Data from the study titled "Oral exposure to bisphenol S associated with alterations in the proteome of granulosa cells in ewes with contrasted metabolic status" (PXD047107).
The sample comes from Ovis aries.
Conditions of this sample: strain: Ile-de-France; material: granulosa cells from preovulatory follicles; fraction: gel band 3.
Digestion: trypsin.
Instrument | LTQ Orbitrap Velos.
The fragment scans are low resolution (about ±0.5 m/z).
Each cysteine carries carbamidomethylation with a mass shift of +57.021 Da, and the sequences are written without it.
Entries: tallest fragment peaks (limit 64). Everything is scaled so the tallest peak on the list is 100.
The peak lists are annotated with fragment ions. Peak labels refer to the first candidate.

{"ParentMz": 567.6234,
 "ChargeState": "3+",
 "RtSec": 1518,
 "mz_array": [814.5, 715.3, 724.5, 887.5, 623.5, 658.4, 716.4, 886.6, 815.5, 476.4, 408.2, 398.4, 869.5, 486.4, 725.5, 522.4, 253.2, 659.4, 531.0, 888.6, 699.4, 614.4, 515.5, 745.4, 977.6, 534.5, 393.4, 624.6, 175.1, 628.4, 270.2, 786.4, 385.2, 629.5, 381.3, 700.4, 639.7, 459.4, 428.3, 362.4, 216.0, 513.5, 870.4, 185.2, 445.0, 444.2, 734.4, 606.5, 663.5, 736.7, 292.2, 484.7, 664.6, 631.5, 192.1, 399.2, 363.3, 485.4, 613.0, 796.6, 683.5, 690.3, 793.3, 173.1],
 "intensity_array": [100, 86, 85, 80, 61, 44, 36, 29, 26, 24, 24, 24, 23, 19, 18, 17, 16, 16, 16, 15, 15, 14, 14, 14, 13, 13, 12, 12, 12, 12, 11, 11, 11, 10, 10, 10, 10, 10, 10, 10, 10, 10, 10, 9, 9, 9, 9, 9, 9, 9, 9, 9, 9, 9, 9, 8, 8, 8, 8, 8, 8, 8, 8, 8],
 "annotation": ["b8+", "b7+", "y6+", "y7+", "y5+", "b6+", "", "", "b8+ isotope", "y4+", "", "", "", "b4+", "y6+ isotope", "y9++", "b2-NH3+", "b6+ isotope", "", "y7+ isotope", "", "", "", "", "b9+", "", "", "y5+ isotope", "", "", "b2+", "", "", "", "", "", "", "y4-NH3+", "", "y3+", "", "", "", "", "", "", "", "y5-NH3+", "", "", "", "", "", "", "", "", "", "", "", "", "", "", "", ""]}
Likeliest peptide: LRTDGDGVYTFNSKK, 99%
Modified residues: none; Order taken from the database: L1-R2, T3-D4, G5-D6, S13-K15